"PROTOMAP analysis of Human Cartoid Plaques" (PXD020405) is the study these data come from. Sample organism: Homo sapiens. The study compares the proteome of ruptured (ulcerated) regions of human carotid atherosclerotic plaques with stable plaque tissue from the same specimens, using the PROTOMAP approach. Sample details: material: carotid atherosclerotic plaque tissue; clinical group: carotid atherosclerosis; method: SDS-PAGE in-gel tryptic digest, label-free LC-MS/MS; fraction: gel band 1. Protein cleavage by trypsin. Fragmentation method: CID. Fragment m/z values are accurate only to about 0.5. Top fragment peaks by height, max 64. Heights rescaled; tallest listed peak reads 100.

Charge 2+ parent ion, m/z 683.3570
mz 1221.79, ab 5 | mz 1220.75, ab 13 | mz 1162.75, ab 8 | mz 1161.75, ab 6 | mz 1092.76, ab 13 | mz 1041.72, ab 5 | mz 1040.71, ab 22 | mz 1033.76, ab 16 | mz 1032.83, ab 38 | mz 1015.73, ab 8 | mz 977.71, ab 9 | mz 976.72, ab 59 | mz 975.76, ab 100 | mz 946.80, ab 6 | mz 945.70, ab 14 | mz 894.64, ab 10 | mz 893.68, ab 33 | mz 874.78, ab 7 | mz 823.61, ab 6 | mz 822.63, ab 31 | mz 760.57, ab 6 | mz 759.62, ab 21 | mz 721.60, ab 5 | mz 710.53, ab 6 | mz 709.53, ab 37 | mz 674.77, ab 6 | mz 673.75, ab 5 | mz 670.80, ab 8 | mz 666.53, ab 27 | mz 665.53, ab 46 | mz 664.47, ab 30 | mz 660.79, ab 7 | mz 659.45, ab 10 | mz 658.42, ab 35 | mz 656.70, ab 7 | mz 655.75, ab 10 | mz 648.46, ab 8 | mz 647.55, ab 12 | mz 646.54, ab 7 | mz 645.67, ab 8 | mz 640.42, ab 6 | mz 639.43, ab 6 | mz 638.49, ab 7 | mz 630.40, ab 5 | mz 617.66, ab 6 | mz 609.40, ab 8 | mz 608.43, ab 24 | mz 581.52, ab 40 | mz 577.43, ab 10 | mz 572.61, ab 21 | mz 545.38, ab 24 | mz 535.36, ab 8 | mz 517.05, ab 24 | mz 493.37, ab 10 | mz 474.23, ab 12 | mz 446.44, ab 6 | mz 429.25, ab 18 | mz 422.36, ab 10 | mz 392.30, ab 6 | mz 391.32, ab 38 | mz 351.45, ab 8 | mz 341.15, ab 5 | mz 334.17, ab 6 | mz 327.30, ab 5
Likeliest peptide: GFE[Carbamidomethyl]PTLEALFGK
How sure: possible
Neutral mass: 1364.699 Da
Assigned peaks: 351.45 -> y3 | 391.32 -> b3 | 392.30 -> b3 M+1 | 446.44 -> y4-H2O | 535.36 -> y5 | 572.61 -> y10-H2O^2 | 581.52 -> y10^2 | 647.55 -> y6-NH3 | 664.47 -> y6 | 759.62 -> y7-H2O | 975.76 -> y9 | 976.72 -> y9 M+1 | 1015.73 -> b9 | 1161.75 -> y10 | 1162.75 -> b10